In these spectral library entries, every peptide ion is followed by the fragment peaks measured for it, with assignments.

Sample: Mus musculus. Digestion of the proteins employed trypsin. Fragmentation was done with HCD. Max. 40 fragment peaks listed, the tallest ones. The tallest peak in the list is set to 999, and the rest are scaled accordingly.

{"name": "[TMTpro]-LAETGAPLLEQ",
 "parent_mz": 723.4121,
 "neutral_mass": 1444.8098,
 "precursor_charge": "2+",
 "ms2": {"147.076": [223, "y1"], "183.149": [158, "int. PL-CO"], "211.144": [160, "int. PL"], "213.087": 15, "215.139": [23, "int. LE-CO"], "223.072": 40, "240.098": 43, "241.082": 96, "243.134": [50, "int. LE"], "258.109": [187, "y2-H2O"], "276.119": [43, "y2"], "324.228": [73, "int. PLL"], "351.212": 24, "379.722": 97, "388.728": 33, "389.203": [28, "y3"], "390.304": [22, "a1"], "418.299": [90, "b1"], "424.246": 50, "425.276": 19, "453.271": [86, "int. PLLE"], "472.773": 62, "489.336": [71, "b2"], "599.340": [119, "y5"], "618.379": [114, "b3"], "701.416": [16, "b4-H2O"], "719.426": [83, "b4"], "758.438": [44, "b5-H2O"], "776.447": [278, "b5"], "819.490": [132, "a6"], "829.474": [91, "b6-H2O"], "846.483": 17, "847.426": 15, "847.482": [999, "b6"], "944.538": [39, "b7"], "1029.627": [49, "a8"], "1057.621": [257, "b8"], "1142.712": [18, "a9"], "1170.706": [88, "b9"], "1299.751": [49, "b10"]}}
Estimated probability: 99%

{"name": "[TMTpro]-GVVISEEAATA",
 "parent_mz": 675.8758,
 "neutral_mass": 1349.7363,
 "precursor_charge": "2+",
 "ms2": {"145.097": 39, "173.092": [159, "y2-H2O"], "183.112": 52, "191.102": [154, "y2"], "199.071": [126, "int. SE-H2O"], "201.087": [92, "int. EA"], "217.081": [157, "int. SE"], "226.118": 94, "241.082": [48, "int. EE-H2O"], "244.129": [197, "y3-H2O"], "259.092": [161, "int. EE"], "315.166": [69, "y4-H2O"], "328.114": [55, "int. SEE-H2O"], "330.129": [38, "int. EEA"], "337.232": 140, "346.124": [248, "int. SEE"], "362.236": [43, "b1"], "371.743": 227, "380.748": 77, "417.161": [48, "int. SEEA"], "436.264": 201, "445.268": 69, "451.320": 52, "459.208": [40, "int. ISEE"], "461.304": [166, "b2"], "509.791": 128, "560.372": [749, "b3"], "580.361": 43, "604.398": 37, "645.462": [38, "a4"], "666.870": [104, "p-H2O++"], "673.456": [999, "b4"], "742.477": [231, "b5-H2O"], "760.488": [388, "b5"], "871.521": [65, "b6-H2O"], "889.530": [337, "b6"], "976.521": 55, "1018.573": [325, "b7"], "1089.610": [260, "b8"], "1160.645": [79, "b9"]}}
Estimated probability: 99%

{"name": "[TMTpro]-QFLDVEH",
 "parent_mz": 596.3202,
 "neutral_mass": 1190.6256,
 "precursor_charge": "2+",
 "ms2": {"120.081": [39, "immonium F"], "156.077": [999, "y1"], "168.113": 26, "175.119": 19, "187.107": 16, "221.103": 42, "229.118": [25, "int. LD"], "230.170": 15, "233.180": 18, "249.098": 95, "267.109": [181, "y2-H2O"], "285.119": [137, "y2"], "305.214": [20, "intact tag"], "347.216": 20, "364.162": 24, "376.186": [30, "int. FLD"], "384.188": [66, "y3"], "433.273": [137, "b1"], "451.320": 76, "499.214": [37, "y4"], "552.344": [20, "a2"], "564.404": 20, "565.812": 68, "580.341": [151, "b2"], "587.315": [41, "p-H2O++"], "665.430": [19, "a3"], "693.425": [120, "b3"], "715.430": 17, "759.368": [21, "y6"], "791.426": [15, "b4-NH3"], "808.452": [784, "b4"], "879.526": [39, "a5"], "907.521": [295, "b5"], "1008.568": [51, "a6"], "1029.495": 15, "1030.493": 51, "1031.492": 91, "1033.499": 28, "1034.502": 38, "1036.565": [526, "b6"]}}
Estimated probability: 99%